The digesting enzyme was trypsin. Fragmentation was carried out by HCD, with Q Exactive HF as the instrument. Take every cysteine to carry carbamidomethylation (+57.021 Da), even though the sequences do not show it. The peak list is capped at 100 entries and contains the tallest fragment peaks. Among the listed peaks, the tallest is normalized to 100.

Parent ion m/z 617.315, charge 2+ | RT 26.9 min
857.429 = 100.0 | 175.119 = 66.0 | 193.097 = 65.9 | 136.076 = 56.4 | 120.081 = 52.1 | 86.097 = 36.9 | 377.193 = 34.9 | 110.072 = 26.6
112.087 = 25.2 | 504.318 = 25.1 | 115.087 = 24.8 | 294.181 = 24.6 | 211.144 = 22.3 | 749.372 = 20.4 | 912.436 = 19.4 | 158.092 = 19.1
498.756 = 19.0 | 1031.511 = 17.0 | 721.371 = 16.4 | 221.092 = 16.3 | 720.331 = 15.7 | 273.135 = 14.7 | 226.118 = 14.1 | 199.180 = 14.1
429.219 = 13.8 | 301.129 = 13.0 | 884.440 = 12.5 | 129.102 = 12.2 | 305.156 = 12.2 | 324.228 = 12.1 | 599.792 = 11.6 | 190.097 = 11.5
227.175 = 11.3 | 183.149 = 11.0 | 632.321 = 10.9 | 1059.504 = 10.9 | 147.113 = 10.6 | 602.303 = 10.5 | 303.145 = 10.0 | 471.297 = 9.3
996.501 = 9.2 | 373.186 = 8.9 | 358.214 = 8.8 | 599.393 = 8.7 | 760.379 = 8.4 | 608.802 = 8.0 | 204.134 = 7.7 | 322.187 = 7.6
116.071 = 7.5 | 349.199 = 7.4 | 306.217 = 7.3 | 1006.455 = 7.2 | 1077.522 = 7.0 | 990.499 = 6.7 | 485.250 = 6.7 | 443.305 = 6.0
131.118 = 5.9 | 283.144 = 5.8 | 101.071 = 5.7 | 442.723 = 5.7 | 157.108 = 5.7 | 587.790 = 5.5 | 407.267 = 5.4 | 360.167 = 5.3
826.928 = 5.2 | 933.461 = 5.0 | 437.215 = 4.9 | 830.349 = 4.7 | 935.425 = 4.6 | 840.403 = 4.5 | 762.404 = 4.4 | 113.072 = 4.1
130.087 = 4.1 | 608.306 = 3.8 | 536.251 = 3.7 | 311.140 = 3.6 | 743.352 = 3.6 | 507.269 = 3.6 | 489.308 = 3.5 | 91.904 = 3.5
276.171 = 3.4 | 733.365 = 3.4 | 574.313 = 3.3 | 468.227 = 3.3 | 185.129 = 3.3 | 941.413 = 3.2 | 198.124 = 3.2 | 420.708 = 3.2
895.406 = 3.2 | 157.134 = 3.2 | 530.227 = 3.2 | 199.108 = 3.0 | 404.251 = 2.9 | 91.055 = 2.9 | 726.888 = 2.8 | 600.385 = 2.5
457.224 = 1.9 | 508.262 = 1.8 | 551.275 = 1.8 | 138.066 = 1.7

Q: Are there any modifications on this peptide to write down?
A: Modifications to report: none.

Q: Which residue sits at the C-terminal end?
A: Arginine (R).

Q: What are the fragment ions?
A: y1 at 175.119; y2 at 322.187; y3 at 485.250; y4 at 632.321; y5 at 760.379; y6 at 857.429; y6^2 at 429.219; y7^2 at 507.269; b2 at 221.092; b3 at 377.193; b5 at 602.303; b6 at 749.372; b7 at 912.436; b8 at 1059.504; y1-H2O at 157.108; y1-NH3 at 158.092; y3-NH3 at 468.227; y5-NH3 at 743.352; y6-NH3 at 840.403; y6-NH3^2 at 420.708; y7-NH3 at 996.501; y7-NH3^2 at 498.756; b3-NH3 at 360.167; b4-NH3 at 457.224; b7-NH3 at 895.406; a2 at 193.097; a3 at 349.199; a5 at 574.313; a7 at 884.440; a8 at 1031.511; precursor-H2O^2 at 608.306; precursor-NH3^2 at 608.802; int. PQ-CO at 198.124; int. PQ at 226.118; int. FY-CO at 283.144; int. FY at 311.140; int. PQF at 373.186; int. PQFY at 536.251; immonium Q at 101.071; immonium R-NH3 at 112.087; immonium F at 120.081; immonium Y at 136.076

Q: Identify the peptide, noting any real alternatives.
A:
* GYRPQFYFR (99%)

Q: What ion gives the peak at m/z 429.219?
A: m/z 429.219 is assigned as y6^2, that is, the last 6 residues (PQFYFR), charge 2+.

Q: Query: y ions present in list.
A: y1, y2, y3, y4, y5, y6 and y7.

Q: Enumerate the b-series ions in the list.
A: b2, b3, b5, b6, b7 and b8.